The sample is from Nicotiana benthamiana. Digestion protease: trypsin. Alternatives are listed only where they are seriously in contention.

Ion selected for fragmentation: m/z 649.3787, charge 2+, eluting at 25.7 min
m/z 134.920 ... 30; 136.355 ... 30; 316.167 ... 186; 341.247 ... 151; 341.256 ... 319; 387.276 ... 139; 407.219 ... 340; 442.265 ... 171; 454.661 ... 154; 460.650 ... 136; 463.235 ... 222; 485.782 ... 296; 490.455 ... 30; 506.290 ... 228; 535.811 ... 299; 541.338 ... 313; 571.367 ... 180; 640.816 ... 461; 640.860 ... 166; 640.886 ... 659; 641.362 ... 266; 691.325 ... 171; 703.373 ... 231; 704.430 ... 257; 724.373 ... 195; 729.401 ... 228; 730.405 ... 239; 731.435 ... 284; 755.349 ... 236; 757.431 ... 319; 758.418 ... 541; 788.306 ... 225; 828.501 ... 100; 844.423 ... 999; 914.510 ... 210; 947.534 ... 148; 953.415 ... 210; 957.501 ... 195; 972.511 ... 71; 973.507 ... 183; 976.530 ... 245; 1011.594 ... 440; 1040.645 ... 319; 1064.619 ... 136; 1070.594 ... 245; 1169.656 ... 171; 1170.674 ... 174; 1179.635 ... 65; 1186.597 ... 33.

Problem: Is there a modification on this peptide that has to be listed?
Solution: No reportable modification.

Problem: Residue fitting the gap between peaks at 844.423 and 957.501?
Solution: For a gap of 113.078, the match is leucine or isoleucine (L/I), with residue mass 113.084.

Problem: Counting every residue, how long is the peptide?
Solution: 12 residues.

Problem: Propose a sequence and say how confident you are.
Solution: KVLLDMGPPISK (very strong)

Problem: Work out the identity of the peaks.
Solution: 341.256 b(3)+; 541.338 y(5)+; 640.860 precursor-NH3++; 729.401 y(7)+; 757.431 b(7)+; 844.423 y(8)+; 957.501 y(9)+; 1064.619 b(10)+; 1070.594 y(10)+; 1169.656 y(11)+